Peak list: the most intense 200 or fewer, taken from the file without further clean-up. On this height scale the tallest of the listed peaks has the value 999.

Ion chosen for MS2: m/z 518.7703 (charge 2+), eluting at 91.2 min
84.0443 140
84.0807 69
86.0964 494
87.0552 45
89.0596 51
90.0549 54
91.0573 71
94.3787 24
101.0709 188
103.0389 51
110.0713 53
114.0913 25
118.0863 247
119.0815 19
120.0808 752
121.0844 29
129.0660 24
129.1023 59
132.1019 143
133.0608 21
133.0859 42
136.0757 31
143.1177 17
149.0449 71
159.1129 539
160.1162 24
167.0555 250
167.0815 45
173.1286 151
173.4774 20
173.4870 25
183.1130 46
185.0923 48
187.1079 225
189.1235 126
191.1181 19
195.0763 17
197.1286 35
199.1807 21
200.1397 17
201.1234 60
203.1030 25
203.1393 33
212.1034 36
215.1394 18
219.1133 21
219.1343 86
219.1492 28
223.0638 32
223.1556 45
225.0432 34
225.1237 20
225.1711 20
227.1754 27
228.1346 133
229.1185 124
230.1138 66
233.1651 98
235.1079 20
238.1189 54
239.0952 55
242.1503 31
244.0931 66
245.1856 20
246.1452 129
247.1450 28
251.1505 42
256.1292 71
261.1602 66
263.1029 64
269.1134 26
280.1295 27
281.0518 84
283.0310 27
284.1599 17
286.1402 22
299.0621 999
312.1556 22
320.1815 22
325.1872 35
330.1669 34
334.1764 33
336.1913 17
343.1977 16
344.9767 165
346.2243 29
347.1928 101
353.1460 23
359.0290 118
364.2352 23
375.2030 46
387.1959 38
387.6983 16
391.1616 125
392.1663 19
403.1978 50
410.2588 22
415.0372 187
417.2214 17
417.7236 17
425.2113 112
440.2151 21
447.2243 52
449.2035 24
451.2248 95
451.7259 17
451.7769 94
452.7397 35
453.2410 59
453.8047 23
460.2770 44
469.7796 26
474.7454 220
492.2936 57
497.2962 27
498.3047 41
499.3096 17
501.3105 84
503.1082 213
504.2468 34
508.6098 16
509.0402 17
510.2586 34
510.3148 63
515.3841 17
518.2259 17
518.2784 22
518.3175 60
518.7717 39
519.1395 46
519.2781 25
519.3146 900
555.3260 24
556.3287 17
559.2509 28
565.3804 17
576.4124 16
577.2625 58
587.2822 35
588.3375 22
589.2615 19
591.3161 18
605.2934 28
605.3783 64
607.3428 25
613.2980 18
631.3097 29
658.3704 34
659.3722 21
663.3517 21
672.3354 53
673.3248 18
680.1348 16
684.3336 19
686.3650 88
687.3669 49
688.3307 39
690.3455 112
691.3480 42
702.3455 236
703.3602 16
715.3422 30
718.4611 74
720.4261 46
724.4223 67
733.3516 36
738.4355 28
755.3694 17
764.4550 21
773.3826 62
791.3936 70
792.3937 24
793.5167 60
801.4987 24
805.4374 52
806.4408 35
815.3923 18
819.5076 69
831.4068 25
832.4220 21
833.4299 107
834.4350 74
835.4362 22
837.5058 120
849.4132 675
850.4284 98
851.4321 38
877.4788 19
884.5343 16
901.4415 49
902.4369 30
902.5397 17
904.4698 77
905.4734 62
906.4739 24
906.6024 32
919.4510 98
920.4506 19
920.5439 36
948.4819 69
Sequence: SVFDQLTQV (99%)
Cleavages seen: 7 of 8
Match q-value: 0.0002
Source protein: Dual specificity mitogen-activated protein kinase kinase 4 (MAP2K4, P45985)
Species: Homo sapiens
Measured neutral mass: 1035.526 Da
Annotated peaks: immonium Q-NH3 84.0443 | immonium L/I 86.0964 | immonium Q 101.0709 | y1 118.0863 | immonium F 120.0808 | immonium F 13C 121.0844 | a2 159.1129 | a2 13C 160.1162 | b2 187.1079 | y2-H2O 228.1346 | y2-NH3 229.1185 | y2 246.1452 | int. QLT-H2O 325.1872 | y3-NH3 330.1669 | b3 334.1764 | int. QLT 343.1977 | y3 347.1928 | int. FDQ 391.1616 | int. FDQ 13C 392.1663 | b4 449.2035 | y4 460.2770 | int. FDQL 504.2468 | p-NH3^2 510.2586 | p^2 518.7717 | p^2 13C 519.2781 | b5-H2O 559.2509 | b5 577.2625 | y5 588.3375 | b6-H2O 672.3354 | b6-NH3 673.3248 | b6 690.3455 | b6 13C 691.3480 | y6 703.3602 | b7-H2O 773.3826 | b7 791.3936 | b7 13C 792.3937 | y7-H2O 832.4220 | y7 850.4284 | y7 13C 851.4321 | b8-H2O 901.4415 | b8-H2O 13C 902.4369 | b8 919.4510 | b8 13C 920.4506
Probably co-isolated: FLADPSAFVA (2+, m/z 519.27): y1 90.0549 | y2 189.1235 | b2 261.1602 | y3 336.1913 | b4 447.2243 | y6 591.3161 | b6 631.3097 | b7 702.3455 | b8 849.4132 | b9 948.4819

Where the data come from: Sampled organism(s): Homo sapiens. Experimental condition: run type: fraction series; strain: SK-N-MC expressing HLA-A*02:01; material: cells; health: Ewing sarcoma; treatment: interferon gamma; dose: 100 IU/mL; time: 24 h; extract: HLA class I peptides (bb7.2 immunoprecipitation); fraction: 4. Undigested sample; no protease applied. The measurements used Orbitrap Fusion as the mass spectrometer and HCD for fragmentation.